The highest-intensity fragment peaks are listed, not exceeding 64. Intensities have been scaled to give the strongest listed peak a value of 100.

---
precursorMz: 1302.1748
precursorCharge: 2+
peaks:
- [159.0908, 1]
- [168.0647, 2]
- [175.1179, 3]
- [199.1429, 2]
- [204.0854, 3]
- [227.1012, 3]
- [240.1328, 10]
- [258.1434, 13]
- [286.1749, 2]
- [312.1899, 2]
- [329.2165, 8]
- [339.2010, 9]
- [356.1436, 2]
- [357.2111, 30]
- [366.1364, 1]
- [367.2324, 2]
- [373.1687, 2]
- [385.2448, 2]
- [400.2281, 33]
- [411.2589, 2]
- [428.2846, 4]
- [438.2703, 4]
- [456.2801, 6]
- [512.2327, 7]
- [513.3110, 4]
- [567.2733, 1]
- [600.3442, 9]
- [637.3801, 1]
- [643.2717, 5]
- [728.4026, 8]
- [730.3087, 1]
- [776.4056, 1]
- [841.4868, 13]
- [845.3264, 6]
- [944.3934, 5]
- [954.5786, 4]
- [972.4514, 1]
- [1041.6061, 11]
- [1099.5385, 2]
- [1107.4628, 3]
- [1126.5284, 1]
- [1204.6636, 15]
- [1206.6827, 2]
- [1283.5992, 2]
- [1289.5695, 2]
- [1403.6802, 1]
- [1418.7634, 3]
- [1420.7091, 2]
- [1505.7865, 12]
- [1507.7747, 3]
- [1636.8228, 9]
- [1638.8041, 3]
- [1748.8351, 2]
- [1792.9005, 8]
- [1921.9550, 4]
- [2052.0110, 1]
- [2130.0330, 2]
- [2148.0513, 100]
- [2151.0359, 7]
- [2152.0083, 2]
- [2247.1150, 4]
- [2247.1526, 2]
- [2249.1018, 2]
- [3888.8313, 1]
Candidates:
1) ASVVVPEEK(fo)MSDVYSILQSIPQR	90%
PTMs: formylation on K9; Molecular formula: C114H187N29O38S; Precursor mass error: +1.5 ppm; Share of listed intensity explained: 84%; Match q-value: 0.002; Taxon: Homo sapiens; Neutral mass: 2602.335 Da; Order not fixed by the main ion series: A1-V3, P6-E7, D12-V13, P21-Q22
Annotated peaks: 175.12 is y1 | 400.23 is y3 | 513.31 is y4 | 600.34 is y5 | 728.40 is y6 | 841.49 is y7 | 954.58 is y8 | 1041.61 is y9 | 1204.66 is y10 | 1418.76 is y12 | 1505.79 is y13 | 1636.82 is y14 | 1792.90 is y15 | 1921.96 is y16 | 2148.05 is y18 | 2247.12 is y19 | 258.14 is b3 | 357.21 is b4 | 456.28 is b5 | 2130.03 is y18-H2O | 240.13 is b3-H2O | 339.20 is b4-H2O | 438.27 is b5-H2O | 329.22 is a4 | 428.28 is a5 | 199.14 is int(VV) | 227.10 is int(PE) | 286.17 is int(SVV) | 356.14 is int(PEE) | 385.24 is int(SVVV) | 512.23 is int(PEEK(fo)) | 643.27 is int(PEEK(fo)M) | 730.31 is int(PEEK(fo)MS)

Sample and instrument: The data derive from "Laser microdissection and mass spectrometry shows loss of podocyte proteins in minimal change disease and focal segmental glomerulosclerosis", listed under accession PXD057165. The origin of the sample is Homo sapiens. Conditions of this sample: material: kidney glomeruli (laser-microdissected, FFPE biopsy); clinical group: membranous nephropathy. The peptides come from proteins digested with trypsin. Instrument of acquisition: Q Exactive.